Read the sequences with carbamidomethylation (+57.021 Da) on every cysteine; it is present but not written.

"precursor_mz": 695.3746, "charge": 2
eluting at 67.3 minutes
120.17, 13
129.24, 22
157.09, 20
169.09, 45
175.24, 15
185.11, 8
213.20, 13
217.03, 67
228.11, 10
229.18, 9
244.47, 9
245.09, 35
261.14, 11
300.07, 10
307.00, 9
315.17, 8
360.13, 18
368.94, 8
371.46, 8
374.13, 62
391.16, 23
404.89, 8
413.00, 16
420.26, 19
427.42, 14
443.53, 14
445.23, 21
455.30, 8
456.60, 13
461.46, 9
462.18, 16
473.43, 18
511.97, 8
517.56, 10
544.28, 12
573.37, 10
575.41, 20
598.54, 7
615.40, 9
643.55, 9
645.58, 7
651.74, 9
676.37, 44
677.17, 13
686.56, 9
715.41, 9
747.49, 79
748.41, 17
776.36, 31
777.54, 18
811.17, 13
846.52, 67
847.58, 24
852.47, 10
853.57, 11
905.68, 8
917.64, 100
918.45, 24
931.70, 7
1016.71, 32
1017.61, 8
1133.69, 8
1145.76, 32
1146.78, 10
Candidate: LMEVAVATLATDR
Conf.: confident
Mods: none
Precursor error: +0.9 ppm
Intensity explained: 62%
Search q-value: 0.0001
Peaks accounted for: 157.09 -> y1-H2O | 175.24 -> y1 | 217.03 -> a2 | 245.09 -> b2 | 374.13 -> b3 | 391.16 -> y3 | 445.23 -> a4 or y4-NH3 | 455.30 -> b4-H2O | 462.18 -> y4 | 473.43 -> b4 | 544.28 -> b5 | 573.37 -> y11^2+ | 575.41 -> y5 | 643.55 -> b6 | 676.37 -> y6 | 686.56 -> precursor-H2O^2+ | 747.49 -> y7 | 748.41 -> y7 isotope | 846.52 -> y8 | 847.58 -> y8 isotope | 917.64 -> y9 | 918.45 -> y9 isotope | 1016.71 -> y10 | 1017.61 -> y10 isotope | 1145.76 -> y11 | 1146.78 -> y11 isotope

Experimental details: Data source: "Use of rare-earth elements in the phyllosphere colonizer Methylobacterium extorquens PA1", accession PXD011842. This sample is of Methylorubrum extorquens PA1 origin. The sample: strain: PA1; material: bacterial cells. Proteins were digested with trypsin. The peptide ions were fragmented by HCD; the mass spectrometer was Orbitrap Fusion. Fragment tolerance: 0.5 m/z.